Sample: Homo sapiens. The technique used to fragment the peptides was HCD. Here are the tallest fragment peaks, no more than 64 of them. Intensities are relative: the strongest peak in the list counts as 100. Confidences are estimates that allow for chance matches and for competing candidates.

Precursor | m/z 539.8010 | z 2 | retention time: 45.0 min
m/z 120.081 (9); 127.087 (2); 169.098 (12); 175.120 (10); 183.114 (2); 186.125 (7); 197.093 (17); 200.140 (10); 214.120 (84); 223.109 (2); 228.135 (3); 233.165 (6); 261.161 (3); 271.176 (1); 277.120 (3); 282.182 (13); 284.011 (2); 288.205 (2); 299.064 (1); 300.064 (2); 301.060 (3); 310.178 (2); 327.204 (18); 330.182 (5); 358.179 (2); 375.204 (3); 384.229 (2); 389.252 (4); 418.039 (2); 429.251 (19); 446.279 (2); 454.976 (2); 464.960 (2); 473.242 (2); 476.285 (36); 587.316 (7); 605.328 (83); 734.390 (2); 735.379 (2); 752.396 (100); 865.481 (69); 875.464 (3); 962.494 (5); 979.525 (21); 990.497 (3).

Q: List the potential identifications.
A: VNLFESTIR (99%)

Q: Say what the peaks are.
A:
m/z 175.120: y1
m/z 288.205: y2
m/z 389.252: y3
m/z 476.285: y4
m/z 605.328: y5
m/z 752.396: y6
m/z 865.481: y7
m/z 979.525: y8
m/z 214.120: b2
m/z 327.204: b3
m/z 271.176: y2-NH3
m/z 587.316: y5-H2O
m/z 734.390: y6-H2O
m/z 962.494: y8-NH3
m/z 197.093: b2-NH3
m/z 310.178: b3-NH3
m/z 186.125: a2
m/z 200.140: int NL-CO
m/z 228.135: int NL
m/z 233.165: int LF-CO
m/z 261.161: int LF
m/z 277.120: int FE
m/z 375.204: int NLF
m/z 120.081: Imm-F

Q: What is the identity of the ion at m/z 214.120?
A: m/z 214.120 is identified as b2, representing the first 2 residues (VN), charge 1+.

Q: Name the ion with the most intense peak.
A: m/z 752.396 is due to y6, that is, the last 6 residues (FESTIR), charge 1+.

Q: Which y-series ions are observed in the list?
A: y1, y2, y3, y4, y5, y6, y7 and y8.